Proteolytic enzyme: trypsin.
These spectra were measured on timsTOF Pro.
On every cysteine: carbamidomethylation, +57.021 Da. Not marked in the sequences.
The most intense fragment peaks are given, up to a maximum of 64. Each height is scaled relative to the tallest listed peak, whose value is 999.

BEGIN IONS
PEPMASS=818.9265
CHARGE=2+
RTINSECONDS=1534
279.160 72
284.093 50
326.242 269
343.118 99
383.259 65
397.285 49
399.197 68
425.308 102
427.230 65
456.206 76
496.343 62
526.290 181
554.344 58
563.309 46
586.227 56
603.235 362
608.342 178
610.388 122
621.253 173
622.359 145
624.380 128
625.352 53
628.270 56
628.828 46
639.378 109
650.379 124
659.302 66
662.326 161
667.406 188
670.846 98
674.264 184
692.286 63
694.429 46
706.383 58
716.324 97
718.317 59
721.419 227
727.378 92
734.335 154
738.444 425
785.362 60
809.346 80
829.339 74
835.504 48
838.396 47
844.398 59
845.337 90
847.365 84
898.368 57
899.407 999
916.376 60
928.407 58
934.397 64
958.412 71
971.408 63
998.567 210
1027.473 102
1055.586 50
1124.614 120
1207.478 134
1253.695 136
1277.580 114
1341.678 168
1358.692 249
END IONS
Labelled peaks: 899.407 y(8); 1027.473 y(10) +GA; 326.242 b(3) +IVI; 425.308 b(4) +V; 496.343 b(5) +A; 610.388 b(6) +N; 667.406 b(7) +G; 738.444 b(8) +A; 835.504 b(9) +P; 998.567 b(10) +Y; 1055.586 b(11) +G; 1358.692 b(14) +SES; 650.379 b(7)-NH3; 721.419 b(8)-NH3; 1124.614 b(12)-H2O; 1341.678 b(14)-NH3
Ranked matches:
* IVIVANGAPYGSESLF 99%
Molecular formula: C76H117N17O23
Theoretical neutral mass: 1635.8508 Da
Matched intensity: 44%
Bond coverage: 10 of 15
Measured neutral mass: 1635.838 Da
Specificity: one end was not made by the enzyme
Order taken from the database: I1-I3, S12-S14, L15-F16